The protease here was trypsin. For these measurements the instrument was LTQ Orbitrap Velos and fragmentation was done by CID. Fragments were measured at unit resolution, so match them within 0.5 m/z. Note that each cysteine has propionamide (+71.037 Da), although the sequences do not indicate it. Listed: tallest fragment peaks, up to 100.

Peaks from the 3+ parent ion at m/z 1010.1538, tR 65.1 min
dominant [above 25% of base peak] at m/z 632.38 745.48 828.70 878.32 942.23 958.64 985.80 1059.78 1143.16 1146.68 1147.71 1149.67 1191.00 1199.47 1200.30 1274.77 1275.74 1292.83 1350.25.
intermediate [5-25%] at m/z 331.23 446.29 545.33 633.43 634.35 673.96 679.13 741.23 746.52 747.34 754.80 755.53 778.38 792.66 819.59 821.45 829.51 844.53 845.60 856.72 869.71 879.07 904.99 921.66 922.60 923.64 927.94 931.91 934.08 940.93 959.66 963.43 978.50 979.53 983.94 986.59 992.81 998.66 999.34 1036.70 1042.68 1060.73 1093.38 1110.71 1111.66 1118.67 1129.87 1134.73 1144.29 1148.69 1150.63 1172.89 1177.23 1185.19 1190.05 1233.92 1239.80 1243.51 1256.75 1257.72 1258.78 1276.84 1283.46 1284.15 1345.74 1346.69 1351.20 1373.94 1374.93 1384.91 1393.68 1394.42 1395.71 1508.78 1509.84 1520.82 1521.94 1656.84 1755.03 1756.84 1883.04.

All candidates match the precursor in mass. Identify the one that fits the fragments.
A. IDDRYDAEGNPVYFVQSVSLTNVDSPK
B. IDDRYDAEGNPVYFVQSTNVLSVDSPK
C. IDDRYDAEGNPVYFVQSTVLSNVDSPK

Candidate B, IDDRYDAEGNPVYFVQSTNVLSVDSPK. Matched b and y ions per candidate: 23 for A, 27 for B and 24 for C.

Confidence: secure, 99%
Peaks accounted for: 1199.47: b21(2+), 632.38: y6, 828.70: b14(2+), 942.23: b16(2+), 1274.77: y12, 1146.68: y11, 878.32: b15(2+), 745.48: y7, 1275.74: y12 isotope, 985.80: b17(2+), 1149.67: b10, 1059.78: y10, 958.64: y9, 1345.74: b12, 1283.46: b23-H2O(2+), 746.52: y7 isotope, 1150.63: b10 isotope, 1060.73: y10 isotope, 940.93: y17(2+), 633.43: y6 isotope, 1346.69: b12 isotope, 819.59: b14-H2O(2+), 1509.84: b13 isotope, 446.29: y4, 1520.82: y14, 1508.78: b13, 1373.94: y13, 959.66: y9 isotope, 1521.94: y14 isotope, 754.80: b13(2+), 821.45: a7, 545.33: y5, 1374.93: y13 isotope, 1257.72: y12-NH3, 1233.92: b22-H2O(2+), 978.50: b8, 1093.38: b19(2+), 844.53: y8, 1883.04: b16, 1042.68: y10-NH3, 1755.03: b15, 331.23: y3, 778.38: b6, 1258.78: y12-NH3 isotope